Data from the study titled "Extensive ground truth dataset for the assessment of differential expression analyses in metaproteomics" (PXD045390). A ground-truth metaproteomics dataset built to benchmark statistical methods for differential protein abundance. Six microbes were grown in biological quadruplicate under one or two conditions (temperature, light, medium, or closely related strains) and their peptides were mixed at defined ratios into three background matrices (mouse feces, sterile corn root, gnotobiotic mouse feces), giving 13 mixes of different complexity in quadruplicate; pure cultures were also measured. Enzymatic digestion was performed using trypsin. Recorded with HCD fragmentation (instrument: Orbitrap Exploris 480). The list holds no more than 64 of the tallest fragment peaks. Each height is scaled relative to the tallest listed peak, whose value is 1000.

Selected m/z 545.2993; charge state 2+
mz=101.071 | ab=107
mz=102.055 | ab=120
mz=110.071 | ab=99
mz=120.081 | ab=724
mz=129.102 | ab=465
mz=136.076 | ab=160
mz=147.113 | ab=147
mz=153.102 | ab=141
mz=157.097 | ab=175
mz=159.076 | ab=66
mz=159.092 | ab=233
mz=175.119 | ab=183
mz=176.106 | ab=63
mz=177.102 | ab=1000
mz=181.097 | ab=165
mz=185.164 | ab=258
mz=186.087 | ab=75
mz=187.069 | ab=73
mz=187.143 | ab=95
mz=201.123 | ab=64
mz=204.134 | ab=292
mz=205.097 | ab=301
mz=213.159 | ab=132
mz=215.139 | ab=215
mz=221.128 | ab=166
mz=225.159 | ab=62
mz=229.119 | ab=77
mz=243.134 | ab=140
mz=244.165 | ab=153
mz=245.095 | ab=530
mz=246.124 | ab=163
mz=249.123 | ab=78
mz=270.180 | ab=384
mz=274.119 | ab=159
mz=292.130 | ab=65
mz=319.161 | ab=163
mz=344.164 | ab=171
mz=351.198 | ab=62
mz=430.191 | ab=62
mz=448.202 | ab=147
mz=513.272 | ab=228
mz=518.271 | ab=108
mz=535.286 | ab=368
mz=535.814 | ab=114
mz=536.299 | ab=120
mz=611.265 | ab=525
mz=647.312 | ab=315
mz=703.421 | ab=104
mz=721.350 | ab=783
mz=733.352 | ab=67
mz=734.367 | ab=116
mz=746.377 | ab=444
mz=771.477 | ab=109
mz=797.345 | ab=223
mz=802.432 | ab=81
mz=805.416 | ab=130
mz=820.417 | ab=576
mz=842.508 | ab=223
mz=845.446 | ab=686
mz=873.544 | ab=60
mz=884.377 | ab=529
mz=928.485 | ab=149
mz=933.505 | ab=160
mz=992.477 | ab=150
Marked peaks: y1 147.113 | y2 204.134 | y3 351.198 | y5 535.286 | y7 721.350 | y8 820.417 | y9 933.505 | b2 157.097 | b3 270.180 | a2 129.102 | parent-H2O 2+ 536.299 | imm(E) 102.055 | imm(F) 120.081
Best candidate: GVIVGEPSFGK, probability 99%
PTMs: none
Formula: C50H80N12O15
Monoisotopic mass: 1088.5866 Da
Intensity explained: 31%
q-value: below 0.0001
Order not shown by the fragments: G1-V2, G5-E6, P7-S8
Likely interfering peptide: GFSWYEDGK [z=2] - b2 205.097 | b3 292.130 | y3 319.161 | y4 448.202 | y5 611.265 | y6 797.345 | y7 884.377